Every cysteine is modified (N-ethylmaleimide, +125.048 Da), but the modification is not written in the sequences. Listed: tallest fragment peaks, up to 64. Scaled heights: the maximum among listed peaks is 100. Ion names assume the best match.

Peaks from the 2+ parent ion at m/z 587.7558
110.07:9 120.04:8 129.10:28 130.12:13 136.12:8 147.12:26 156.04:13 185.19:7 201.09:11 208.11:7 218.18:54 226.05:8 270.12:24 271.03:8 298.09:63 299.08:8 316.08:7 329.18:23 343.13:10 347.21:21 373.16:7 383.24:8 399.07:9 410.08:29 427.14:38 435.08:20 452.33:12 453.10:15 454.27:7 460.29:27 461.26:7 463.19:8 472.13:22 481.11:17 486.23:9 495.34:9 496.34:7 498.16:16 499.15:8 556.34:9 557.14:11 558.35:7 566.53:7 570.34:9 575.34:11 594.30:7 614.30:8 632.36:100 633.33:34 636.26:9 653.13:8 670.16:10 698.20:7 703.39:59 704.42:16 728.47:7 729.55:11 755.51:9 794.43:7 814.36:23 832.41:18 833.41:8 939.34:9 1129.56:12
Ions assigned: y1-H2O = 129.10 | y1 = 147.12 | a1 = 201.09 | y2 = 218.18 | y3-H2O = 329.18 | b2 = 343.13 | y3 = 347.21 | y4 = 460.29 | y4 iso1 = 461.26 | b3 = 472.13 | y5 = 575.34 | y6-H2O = 614.30 | y6 = 632.36 | y6 iso1 = 633.33 | b6-NH3 = 698.20 | y7 = 703.39 | y7 iso1 = 704.42 | y8 = 832.41 | y8 iso1 = 833.41 | b8-H2O = 939.34
Peptide call: CNEAGDIEAK [near certain]
Modifications: only the fixed ones | Precursor error: -0.1 ppm | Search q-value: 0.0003 | Neutral mass: 1173.497 Da | Residues whose order the peaks leave open: C1-N2

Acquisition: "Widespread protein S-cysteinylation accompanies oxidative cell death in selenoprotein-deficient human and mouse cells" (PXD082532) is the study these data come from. Species listed for the study: Homo sapiens and Mus musculus. The study asks whether disrupting selenocysteine metabolism upstream of GPX4 drives oxidative cell death, measuring protein S-cysteinylation. PSTK-knockout human HT-1080 cells and Txnrd1-knockout mouse Pfa1 cells were treated with or without buthionine sulfoximine to deplete glutathione, in the presence of liproxstatin-1, and cysteinylated, NEM-capped and unmodified cysteines were quantified in the same run. Recorded for this sample: extract: in-gel tryptic digest. The digesting enzyme was trypsin. Instrument: Orbitrap Fusion Lumos (fragmentation by HCD). Fragment m/z values are accurate only to about 0.5.